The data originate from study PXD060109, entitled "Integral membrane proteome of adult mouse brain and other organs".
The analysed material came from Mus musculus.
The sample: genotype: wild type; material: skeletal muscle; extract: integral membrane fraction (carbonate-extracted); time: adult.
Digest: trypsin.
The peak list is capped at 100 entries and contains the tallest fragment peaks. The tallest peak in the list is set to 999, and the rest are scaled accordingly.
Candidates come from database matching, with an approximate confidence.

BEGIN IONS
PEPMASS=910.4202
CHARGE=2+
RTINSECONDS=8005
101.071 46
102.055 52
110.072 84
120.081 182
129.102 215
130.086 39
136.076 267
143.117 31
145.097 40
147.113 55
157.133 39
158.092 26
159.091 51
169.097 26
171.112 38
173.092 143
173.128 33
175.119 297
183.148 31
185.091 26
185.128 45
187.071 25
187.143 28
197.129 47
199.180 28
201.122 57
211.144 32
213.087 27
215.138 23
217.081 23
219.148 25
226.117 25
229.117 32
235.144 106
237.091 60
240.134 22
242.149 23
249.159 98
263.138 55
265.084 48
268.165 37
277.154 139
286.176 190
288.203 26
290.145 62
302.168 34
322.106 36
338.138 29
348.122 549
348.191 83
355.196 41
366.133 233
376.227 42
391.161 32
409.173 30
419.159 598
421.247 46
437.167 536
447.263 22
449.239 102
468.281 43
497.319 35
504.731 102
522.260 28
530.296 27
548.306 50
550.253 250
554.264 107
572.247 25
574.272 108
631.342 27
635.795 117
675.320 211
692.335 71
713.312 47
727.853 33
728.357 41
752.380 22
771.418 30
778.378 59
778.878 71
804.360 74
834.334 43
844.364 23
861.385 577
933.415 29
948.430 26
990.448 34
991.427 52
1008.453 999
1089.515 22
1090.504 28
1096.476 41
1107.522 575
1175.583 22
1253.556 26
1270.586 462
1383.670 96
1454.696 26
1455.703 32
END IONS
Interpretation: C(+47.98)ITALYVFGETHFDR [0.85]
Mods: trioxidation on C1; Formula: C81H118N20O26S; Monoisotopic mass: 1818.8247 Da; Mass error: +0.6 ppm; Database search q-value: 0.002; Species: Mus musculus; Observed mass: 1818.826 Da
Peak assignments: {"imm E": 102.06, "imm H": 110.07, "imm F": 120.08, "imm Y": 136.08, "internal-TA-CO": 145.10, "internal-AL-CO": 157.13, "y1-NH3": 158.09, "internal-TA": 173.09, "y1": 175.12, "internal-AL": 185.13, "internal-GE": 187.07, "internal-IT-CO": 187.14, "internal-IT-H2O": 197.13, "internal-IT": 215.14, "internal-YV-CO": 235.14, "a2": 237.09, "internal-LY-CO": 249.16, "internal-YV": 263.14, "b2": 265.08, "internal-ITA-H2O": 268.17, "internal-LY": 277.15, "internal-ITA": 286.18, "y2": 290.15, "a3": 338.14, "b3-H2O": 348.12, "internal-ALY": 348.19, "b3": 366.13, "a4": 409.17, "b4-H2O": 419.16, "b4": 437.17, "internal-TALY": 449.24, "y8^2": 504.73, "a5": 522.26, "b5": 550.25, "y9^2": 554.26, "y4": 574.27, "y10^2": 635.80, "y5": 675.32, "y11^2": 692.34, "b6": 713.31, "y12^2": 727.85, "y12^2 M+1": 728.36, "y13^2": 778.38, "y13^2 M+1": 778.88, "y6": 804.36, "y7-NH3": 844.36, "y7": 861.39, "y8-H2O": 990.45, "y8-NH3": 991.43, "y8": 1008.45, "y9-H2O": 1089.52, "y9-NH3": 1090.50, "y9": 1107.52, "y10-NH3": 1253.56, "y10": 1270.59, "y11": 1383.67, "y12": 1454.70, "y12 M+1": 1455.70}